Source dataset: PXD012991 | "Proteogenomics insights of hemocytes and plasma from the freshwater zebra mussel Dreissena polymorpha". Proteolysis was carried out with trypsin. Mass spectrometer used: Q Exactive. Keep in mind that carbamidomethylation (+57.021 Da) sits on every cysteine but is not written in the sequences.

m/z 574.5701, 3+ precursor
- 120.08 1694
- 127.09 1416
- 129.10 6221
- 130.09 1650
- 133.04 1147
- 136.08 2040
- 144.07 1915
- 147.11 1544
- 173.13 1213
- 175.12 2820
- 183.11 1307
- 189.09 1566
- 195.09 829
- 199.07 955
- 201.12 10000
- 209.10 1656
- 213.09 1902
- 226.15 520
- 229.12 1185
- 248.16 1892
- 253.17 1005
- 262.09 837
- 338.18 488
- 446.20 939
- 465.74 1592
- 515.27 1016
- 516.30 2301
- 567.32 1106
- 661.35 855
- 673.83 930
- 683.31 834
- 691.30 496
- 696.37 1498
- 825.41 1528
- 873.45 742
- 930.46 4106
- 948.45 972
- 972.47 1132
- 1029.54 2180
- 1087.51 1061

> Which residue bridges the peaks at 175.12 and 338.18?
The residue matching the gap of 163.06 is tyrosine (Y), residue mass 163.06.

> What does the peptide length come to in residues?
Its length is 13 residues.

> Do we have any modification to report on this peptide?
Modifications to report: none.

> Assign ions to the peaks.
y1 +R 175.12, y2 +Y 338.18, y4 +TK 567.32, y5 +E 696.37, y6 +E 825.41, y7 +F 972.47, y8 +D 1087.51, b2-H2O 199.07, a2 189.09, imm F 120.08, imm C(cam) 133.04, imm Y 136.08

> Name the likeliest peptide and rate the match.
DTCEEDFEETKYR
Assignment confidence: 99%
Next best: none in contention

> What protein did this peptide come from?
Uncharacterized protein (DPMN_121836, A0A9D4GNJ1), residues 344 to 356.

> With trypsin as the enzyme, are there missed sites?
1 (after K11).

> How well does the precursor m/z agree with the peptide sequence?
The calculated m/z equals 574.5702; accordingly, the error equals -0.1 ppm.